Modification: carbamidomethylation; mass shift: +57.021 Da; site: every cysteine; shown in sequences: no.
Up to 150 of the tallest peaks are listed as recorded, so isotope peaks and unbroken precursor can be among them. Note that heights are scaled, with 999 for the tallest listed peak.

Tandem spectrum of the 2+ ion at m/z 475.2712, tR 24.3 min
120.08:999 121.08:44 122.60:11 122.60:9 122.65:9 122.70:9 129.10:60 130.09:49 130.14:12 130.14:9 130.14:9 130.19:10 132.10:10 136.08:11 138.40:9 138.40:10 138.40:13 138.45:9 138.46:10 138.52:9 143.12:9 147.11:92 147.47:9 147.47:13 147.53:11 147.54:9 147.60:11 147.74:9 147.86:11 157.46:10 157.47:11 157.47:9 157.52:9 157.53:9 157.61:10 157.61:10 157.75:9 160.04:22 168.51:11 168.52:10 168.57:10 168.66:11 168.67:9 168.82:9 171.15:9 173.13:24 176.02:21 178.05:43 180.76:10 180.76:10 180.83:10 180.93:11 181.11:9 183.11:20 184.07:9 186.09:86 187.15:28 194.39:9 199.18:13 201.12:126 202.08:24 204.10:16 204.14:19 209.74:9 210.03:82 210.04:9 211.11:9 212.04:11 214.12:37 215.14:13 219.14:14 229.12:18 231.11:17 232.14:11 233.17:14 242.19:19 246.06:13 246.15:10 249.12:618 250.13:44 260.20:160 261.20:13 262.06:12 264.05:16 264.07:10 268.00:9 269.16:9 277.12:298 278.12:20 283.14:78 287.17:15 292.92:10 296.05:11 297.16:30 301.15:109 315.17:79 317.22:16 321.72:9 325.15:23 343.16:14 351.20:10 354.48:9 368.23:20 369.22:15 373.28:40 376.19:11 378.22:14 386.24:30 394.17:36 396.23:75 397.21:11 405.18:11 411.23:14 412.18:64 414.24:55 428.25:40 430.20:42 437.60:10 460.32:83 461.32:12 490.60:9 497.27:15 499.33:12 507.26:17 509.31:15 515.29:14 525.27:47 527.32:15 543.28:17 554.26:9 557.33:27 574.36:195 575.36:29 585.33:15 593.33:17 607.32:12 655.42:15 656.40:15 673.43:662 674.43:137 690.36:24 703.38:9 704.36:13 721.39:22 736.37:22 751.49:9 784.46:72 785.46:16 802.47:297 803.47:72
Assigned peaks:
147.11 y(1) +K
260.20 y(2) +L
373.28 y(3) +I
460.32 y(4) +S
574.36 y(5) +N
673.43 y(6) +V
802.47 y(7) +E
277.12 b(2) +FE
376.19 b(3) +V
129.10 y(1)-H2O
130.09 y(1)-NH3
242.19 y(2)-H2O
557.33 y(5)-NH3
655.42 y(6)-H2O
656.40 y(6)-NH3
784.46 y(7)-H2O
249.12 a(2)
173.13 int(SI-CO)
183.11 int(SI-H2O)
184.07 int(NS-H2O)
201.12 int(SI)
202.08 int(NS)
211.11 int(EV-H2O)
214.12 int(VN)
229.12 int(EV)
283.14 int(VNS-H2O)
297.16 int(NSI-H2O)
301.15 int(VNS)
315.17 int(NSI)
325.15 int(EVN-H2O)
343.16 int(EVN)
414.24 int(VNSI)
428.25 int(NSIL)
430.20 int(EVNS)
120.08 imm F
121.08 imm F isotope
250.13 a(2) isotope
261.20 y(2) isotope
278.12 b(2) isotope
461.32 y(4) isotope
575.36 y(5) isotope
674.43 y(6) isotope
785.46 y(7)-H2O isotope
803.47 y(7) isotope
Suggested sequence: FEVNSILK
Certainty: high
Mods: none
Elemental formula: C44H72N10O13
Calculated mass: 948.5280 Da
Share of listed intensity explained: 75%
Bond coverage: 7 of 7
Precursor neutral mass: 948.528 Da
Termini: one end was not made by the enzyme
Order taken from the database: none

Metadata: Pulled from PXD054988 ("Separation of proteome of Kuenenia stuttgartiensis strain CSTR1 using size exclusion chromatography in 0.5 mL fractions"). This sample is of Candidatus Kuenenia stuttgartensis origin. The sample: run type: fraction series; strain: CSTR1; material: cell extract; extract: size exclusion fraction F4 (0.5 mL); fraction: F4. enzyme=trypsin. Peptides were fragmented with HCD and the spectra were recorded on Orbitrap Fusion.